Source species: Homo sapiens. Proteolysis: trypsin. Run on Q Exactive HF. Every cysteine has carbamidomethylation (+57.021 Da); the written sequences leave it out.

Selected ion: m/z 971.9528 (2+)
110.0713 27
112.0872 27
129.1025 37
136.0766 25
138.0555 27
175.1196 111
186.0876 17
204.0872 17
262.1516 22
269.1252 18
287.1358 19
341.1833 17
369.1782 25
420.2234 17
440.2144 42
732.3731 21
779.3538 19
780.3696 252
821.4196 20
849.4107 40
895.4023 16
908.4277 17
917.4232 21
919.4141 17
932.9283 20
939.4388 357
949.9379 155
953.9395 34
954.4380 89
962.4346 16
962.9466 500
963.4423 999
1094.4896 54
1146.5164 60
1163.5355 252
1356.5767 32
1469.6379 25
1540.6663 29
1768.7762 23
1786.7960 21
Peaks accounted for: {"immonium R-NH3": 112.0872, "y1": 175.1196, "b2": 186.0876, "y2": 262.1516, "b3-H2O": 269.1252, "b3": 287.1358, "b4-NH3": 369.1782, "y4": 420.2234, "b5-NH3": 440.2144, "y14²⁺": 779.3538, "y7": 780.3696, "a8": 821.4196, "b8": 849.4107, "y8": 895.4023, "precursor-H2O²⁺": 962.9466, "precursor-NH3²⁺": 963.4423, "y10": 1094.4896, "b11-NH3": 1146.5164, "b11": 1163.5355, "y13-NH3": 1469.6379, "y14-NH3": 1540.6663, "b17": 1768.7762}
Sequence: QGTVALQEAQDTMQGTSR, carrying a sodium ion in place of a proton (+21.982 Da) at an undetermined site - 0.90
From protein: Laminin subunit beta-3 (LAMB3, Q13751)
Residues: 989-1006
Species: Homo sapiens
Measured neutral mass: 1941.891 Da